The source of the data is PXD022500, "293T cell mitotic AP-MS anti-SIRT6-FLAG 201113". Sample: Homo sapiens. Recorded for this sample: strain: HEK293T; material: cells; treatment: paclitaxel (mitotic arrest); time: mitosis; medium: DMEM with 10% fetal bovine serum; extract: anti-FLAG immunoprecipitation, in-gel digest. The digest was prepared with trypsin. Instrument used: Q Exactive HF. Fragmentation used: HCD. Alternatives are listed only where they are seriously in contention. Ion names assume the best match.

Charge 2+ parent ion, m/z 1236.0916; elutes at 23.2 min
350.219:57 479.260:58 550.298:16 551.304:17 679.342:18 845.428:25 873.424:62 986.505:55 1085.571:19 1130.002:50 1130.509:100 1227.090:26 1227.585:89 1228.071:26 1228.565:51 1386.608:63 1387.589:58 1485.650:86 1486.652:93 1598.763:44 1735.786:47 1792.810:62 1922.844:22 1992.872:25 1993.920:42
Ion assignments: 1130.51: y19^2+i, 1486.65: y12+i, 1227.59: precursor-NH3^2, 1485.65: y12, 1386.61: y11, 1792.81: y15, 873.42: b8, 479.26: b4, 350.22: b3, 986.51: b9, 1130.00: y19^2, 1735.79: y14, 1598.76: y13, 1227.09: precursor-H2O^2, 845.43: a8, 1992.87: y17, 1085.57: b10, 679.34: b6, 550.30: b5
Ranked matches:
#1 VLHEAEGHIVTC(cam)E(cam)TNTGEVYR | long shot, 20%
#2 VLHEAEGHIVTC(cam)ETNTGE(cam)VYR | long shot, 15%
Too few site-determining ions to place the modification firmly.
Precursor neutral mass: 2470.169 Da